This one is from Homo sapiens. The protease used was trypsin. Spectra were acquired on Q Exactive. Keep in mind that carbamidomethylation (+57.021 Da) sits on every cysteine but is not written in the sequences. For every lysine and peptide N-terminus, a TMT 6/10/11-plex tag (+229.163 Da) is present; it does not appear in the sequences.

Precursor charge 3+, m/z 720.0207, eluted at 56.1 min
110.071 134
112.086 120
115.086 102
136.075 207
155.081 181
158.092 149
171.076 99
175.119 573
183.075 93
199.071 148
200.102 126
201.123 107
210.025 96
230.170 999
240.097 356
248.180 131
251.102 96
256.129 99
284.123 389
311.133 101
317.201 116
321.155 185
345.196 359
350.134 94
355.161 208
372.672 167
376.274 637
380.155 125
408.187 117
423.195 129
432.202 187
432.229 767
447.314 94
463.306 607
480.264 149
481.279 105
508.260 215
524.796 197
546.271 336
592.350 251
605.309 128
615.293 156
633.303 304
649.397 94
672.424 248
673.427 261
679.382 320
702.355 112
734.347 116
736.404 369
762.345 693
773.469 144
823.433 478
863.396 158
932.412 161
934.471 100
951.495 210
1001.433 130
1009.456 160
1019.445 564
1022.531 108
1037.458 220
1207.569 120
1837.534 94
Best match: SNDSETSSVAQSGSESK (99%)
Mods: only the fixed ones
Explained intensity: 49%
Interpreted peaks: 376.274: y1, 463.306: y2, 592.350: y3, 679.382: y4, 736.404: y5, 823.433: y6, 951.495: y7, 1022.531: y8, 317.201: b1, 546.271: b3, 633.303: b4, 762.345: b5, 863.396: b6, 1037.458: b8, 1207.569: b10, 934.471: y7-NH3, 615.293: b4-H2O, 932.412: b7-H2O, 1019.445: b8-H2O, 605.309: a4, 734.347: a5, 1009.456: a8, 230.170: whole tag